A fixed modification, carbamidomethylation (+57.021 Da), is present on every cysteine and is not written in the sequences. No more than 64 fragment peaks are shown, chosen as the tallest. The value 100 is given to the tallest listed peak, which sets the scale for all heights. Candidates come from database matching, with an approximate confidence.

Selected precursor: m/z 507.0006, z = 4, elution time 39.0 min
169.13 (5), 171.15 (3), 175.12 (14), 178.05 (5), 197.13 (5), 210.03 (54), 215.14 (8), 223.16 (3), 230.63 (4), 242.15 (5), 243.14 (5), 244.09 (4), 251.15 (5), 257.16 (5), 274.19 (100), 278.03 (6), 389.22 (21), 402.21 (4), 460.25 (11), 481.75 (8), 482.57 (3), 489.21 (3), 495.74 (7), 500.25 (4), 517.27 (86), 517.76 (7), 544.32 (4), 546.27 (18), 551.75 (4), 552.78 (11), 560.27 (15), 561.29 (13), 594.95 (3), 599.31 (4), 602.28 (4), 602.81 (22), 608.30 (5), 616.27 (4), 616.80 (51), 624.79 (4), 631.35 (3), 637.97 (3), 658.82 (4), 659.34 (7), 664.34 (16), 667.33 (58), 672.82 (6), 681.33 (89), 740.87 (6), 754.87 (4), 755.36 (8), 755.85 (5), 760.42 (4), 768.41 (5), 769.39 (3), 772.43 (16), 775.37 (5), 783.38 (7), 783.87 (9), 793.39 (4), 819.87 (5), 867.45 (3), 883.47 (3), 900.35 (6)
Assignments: 175.12 y1 +R, 274.19 y2 +V, 389.22 y3 +D, 460.25 y4 +A, 230.63 y4++, 517.27 y5 +G, 664.34 y6 +F, 793.39 y7 +E, 594.95 y15+++, 637.97 y16+++ +E, 243.14 b2 +LE, 599.31 b5 +ARE, 552.78 b9++, 616.80 b10++ +Q, 681.33 b11++ +E, 754.87 b12++ +F, 783.38 b13++ +G, 546.27 b14+++ +A, 257.16 y2-NH3, 500.25 y5-NH3, 775.37 y7-H2O, 608.30 b10-NH3++, 672.82 b11-NH3++, 215.14 a2, 244.09 int GAD, 783.87 b13++ M+1
Possible sequences: {"LEAREYRDAQEFGADVR": "99%"}
Calculated monoisotopic mass: 2023.9712 Da; Precursor error: +1.0 ppm; Share of listed intensity explained: 60%; Bond coverage: 11 of 16; Precursor neutral mass: 2023.973 Da

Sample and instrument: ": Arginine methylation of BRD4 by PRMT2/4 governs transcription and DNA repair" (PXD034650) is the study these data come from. Biological source: Homo sapiens. Experimental condition: strain: HEK293T; material: Myc-BRD4 immunoprecipitate gel band; genotype: overexpression of Myc-BRD4. Digestion: trypsin. Fragmentation was carried out by HCD, with Orbitrap Fusion Lumos as the instrument.